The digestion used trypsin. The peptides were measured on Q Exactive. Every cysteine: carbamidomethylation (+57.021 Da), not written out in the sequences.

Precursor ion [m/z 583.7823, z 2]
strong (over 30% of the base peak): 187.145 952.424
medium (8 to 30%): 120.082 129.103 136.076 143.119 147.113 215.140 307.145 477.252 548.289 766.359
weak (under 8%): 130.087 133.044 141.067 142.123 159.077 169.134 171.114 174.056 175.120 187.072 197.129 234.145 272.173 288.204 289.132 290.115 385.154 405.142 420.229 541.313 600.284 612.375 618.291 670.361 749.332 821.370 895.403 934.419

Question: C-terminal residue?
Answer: That is lysine (K).

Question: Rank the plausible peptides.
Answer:
- TLGEW(+31.99)AGLCK [very likely, 90%]

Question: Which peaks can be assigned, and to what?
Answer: {"129.103": "y1-H2O", "130.087": "y1-NH3", "133.044": "imm(C(cam))", "143.119": "int LG-CO", "147.113": "y1", "159.077": "int GE-CO", "171.114": "int LG", "187.072": "int GE", "187.145": "a2", "197.129": "b2-H2O", "215.140": "b2", "289.132": "y2-H2O", "290.115": "y2-NH3", "307.145": "y2", "405.142": "int GEW(+31.99)", "420.229": "y3", "477.252": "y4", "548.289": "y5", "749.332": "y6-NH3", "766.359": "y6", "895.403": "y7", "934.419": "y8-H2O", "952.424": "y8"}

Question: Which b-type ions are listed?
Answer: b2.

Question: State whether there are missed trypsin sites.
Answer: None present.

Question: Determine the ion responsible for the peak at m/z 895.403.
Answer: m/z 895.403 is y7: the last 7 residues (EWAGLCK), charge 1+.

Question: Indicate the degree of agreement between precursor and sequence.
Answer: The theoretical m/z is 583.7792, which gives an error of +5.4 ppm.